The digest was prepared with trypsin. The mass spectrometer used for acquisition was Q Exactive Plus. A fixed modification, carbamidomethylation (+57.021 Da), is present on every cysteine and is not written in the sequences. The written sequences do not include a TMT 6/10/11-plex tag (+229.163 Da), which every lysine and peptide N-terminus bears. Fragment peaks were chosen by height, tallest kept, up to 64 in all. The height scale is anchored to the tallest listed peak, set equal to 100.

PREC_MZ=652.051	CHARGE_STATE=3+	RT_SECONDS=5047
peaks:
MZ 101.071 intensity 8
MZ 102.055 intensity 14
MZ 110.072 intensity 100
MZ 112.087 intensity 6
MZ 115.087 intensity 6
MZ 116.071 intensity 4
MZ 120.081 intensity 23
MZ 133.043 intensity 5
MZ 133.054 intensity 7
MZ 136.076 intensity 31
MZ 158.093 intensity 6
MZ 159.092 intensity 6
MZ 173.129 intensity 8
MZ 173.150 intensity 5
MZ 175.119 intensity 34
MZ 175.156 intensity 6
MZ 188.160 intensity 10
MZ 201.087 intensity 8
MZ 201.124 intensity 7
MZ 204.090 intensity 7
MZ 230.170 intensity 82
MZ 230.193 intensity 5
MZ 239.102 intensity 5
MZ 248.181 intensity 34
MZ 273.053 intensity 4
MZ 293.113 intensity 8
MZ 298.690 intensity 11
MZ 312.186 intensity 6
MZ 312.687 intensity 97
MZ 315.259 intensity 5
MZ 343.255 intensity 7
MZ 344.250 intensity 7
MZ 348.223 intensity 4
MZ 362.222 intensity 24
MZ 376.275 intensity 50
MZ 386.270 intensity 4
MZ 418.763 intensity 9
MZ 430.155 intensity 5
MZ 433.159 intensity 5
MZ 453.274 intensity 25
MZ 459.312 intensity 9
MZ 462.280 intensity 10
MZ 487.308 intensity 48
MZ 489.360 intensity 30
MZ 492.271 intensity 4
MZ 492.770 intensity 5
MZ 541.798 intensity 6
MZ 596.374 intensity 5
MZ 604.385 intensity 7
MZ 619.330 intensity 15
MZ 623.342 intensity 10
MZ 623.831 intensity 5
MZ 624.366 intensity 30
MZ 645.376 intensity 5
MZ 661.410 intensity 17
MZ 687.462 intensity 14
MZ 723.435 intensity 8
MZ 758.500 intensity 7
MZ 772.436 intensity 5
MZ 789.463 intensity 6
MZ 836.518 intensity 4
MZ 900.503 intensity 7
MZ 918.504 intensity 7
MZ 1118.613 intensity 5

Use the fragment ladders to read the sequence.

Since the precursor at m/z 652.051 has charge 3+, its neutral mass is 1953.131 Da.

y ions read from the C-terminal end; the starting point is water plus a proton (19.018):
y1 376.275: +357.257 = K(+229.16)
y2 489.360: +113.085 = L/I
y3 604.385: +115.025 = D
y4 661.410: +57.025 = G
y5 789.463: +128.053 = Q
y6 918.504: +129.041 = E
y8 1118.613: +200.109 = perhaps L/I + S, or T + V (order unknown)
MH+ minus the last y ion: 835.53 = an unresolved gap

b series read N-terminus first; origin at a proton (1.007):
b? 487.308: +486.301 = perhaps R + T, after taking off the terminal +229.16 (order unknown)
b? 624.366: +137.058 = H
b? 723.435: +99.069 = V
b? 836.518: +113.083 = L/I

So far the sequence reads {486.301}HVL{200.109}EQGDLK, with masses in place of the unread parts. I and L are not distinguished.

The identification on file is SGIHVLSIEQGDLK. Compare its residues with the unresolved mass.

486.301 Da is (tmt)-SGI, whose residues add up to 486.300.
200.109 Da is SI, whose residues add up to 200.116.
Whole peptide: calculated 1953.130 Da, measured 1953.131.

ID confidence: high
Explained peaks:
101.071 imm Q
102.055 imm E
110.072 imm H
173.129 int. LS-CO
201.124 int. LS
230.170 intact tag
312.687 b_4²⁺
362.222 b_5²⁺
376.275 y_1
418.763 b_6²⁺
430.155 int. EQGD
453.274 b_7-H2O²⁺
459.312 a_3
462.280 b_7²⁺
487.308 b_3
489.360 y_2
596.374 a_4
604.385 y_3
624.366 b_4
661.410 y_4
723.435 b_5
772.436 y_5-NH3
789.463 y_5
836.518 b_6
900.503 y_6-H2O
918.504 y_6
1118.613 y_8